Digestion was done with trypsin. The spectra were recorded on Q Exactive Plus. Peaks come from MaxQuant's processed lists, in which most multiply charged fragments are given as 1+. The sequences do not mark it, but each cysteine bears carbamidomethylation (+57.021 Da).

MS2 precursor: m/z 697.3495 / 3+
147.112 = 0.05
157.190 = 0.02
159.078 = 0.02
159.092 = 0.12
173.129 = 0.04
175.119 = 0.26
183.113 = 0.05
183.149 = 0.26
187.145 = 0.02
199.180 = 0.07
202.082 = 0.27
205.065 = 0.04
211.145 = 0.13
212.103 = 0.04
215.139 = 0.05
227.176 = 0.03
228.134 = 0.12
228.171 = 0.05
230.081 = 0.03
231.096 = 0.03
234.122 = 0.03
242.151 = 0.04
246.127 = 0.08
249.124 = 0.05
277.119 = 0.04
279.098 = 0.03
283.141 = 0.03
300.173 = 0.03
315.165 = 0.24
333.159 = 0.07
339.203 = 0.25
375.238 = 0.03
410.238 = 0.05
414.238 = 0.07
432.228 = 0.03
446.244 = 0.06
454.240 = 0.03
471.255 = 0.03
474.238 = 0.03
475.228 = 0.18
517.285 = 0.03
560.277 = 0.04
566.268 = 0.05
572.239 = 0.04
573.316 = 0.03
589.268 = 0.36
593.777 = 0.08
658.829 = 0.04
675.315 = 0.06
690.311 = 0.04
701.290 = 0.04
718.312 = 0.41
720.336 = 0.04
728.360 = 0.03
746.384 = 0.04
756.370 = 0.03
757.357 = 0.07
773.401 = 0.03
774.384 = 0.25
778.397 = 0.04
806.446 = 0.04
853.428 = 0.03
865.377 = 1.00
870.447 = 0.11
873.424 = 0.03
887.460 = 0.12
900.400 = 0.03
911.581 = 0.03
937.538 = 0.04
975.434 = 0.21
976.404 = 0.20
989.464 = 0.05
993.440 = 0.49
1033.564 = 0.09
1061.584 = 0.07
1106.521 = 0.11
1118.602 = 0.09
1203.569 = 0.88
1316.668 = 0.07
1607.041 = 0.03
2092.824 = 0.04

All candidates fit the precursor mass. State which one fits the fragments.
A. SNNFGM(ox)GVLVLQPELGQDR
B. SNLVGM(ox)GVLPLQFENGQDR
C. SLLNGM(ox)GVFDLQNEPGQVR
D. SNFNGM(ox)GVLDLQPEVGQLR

Best fit: B

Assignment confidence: 99%
Ion assignments: y1 +R = 175.119; y4 +GQD = 475.228; y5 +N = 589.268; y6 +E = 718.312; y7 +F = 865.377; y8 +Q = 993.440; y9 +L = 1106.521; y10 +P = 1203.569; y11 +L = 1316.668; y11++ = 658.829; b2 +SN = 202.082; b3 +L = 315.165; b4 +V = 414.238; b5 +G = 471.255; b7 +M(ox)G = 675.315; b8 +V = 774.384; b9 +L = 887.460; y5-NH3 = 572.239; y6-NH3 = 701.290; y8-H2O = 975.434; y8-NH3 = 976.404; y10-NH3++ = 593.777; y13-NH3++ = 728.360; b8-H2O = 756.370; b8-NH3 = 757.357; b9-NH3 = 870.447; a8 = 746.384; int. LP-CO = 183.149; int. GM(ox) = 205.065; int. LP = 211.145; int. NL = 228.134; int. LQ = 242.151; int. FE-CO = 249.124; int. FE = 277.119; int. PLQ = 339.203